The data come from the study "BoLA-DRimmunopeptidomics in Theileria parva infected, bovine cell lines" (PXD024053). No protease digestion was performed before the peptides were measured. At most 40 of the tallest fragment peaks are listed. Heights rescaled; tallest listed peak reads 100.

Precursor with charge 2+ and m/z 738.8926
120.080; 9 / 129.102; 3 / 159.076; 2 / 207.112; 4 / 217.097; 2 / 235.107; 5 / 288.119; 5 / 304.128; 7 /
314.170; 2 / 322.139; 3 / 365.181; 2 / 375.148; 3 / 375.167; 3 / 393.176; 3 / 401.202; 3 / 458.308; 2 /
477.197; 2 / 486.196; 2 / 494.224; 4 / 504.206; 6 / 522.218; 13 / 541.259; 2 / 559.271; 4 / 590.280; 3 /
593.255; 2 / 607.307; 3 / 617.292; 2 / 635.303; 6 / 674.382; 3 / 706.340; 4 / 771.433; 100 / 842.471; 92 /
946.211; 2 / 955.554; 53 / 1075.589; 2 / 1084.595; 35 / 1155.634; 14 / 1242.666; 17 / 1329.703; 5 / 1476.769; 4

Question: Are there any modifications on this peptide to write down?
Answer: None to report.

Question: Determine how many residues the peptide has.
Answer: Length: 14 residues.

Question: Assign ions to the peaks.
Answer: 120.080 = immonium F, 159.076 = int SA, 207.112 = a(2), 217.097 = b(2)-H2O, 235.107 = b(2), 288.119 = int SAE, 304.128 = b(3)-H2O, 314.170 = int AEI, 322.139 = b(3), 365.181 = a(4), 375.148 = int SSAE, 375.167 = b(4)-H2O, 393.176 = b(4), 401.202 = int SAEI, 458.308 = y(4), 494.224 = a(5), 504.206 = b(5)-H2O, 522.218 = b(5), 607.307 = a(6), 617.292 = b(6)-H2O, 635.303 = b(6), 674.382 = y(6), 706.340 = b(7), 771.433 = y(7), 842.471 = y(8), 955.554 = y(9), 1084.595 = y(10), 1155.634 = y(11), 1242.666 = y(12), 1329.703 = y(13), 1476.769 = precursor

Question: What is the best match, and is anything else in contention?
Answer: FSSAEIAPSELLRG [confident]

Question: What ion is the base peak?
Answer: m/z: 771.433 | Ion: y(7) | Description: the last 7 residues (PSELLRG), charge 1+

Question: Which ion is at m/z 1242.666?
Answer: Ion y(12) is the peak at m/z 1242.666: the last 12 residues (SAEIAPSELLRG), charge 1+.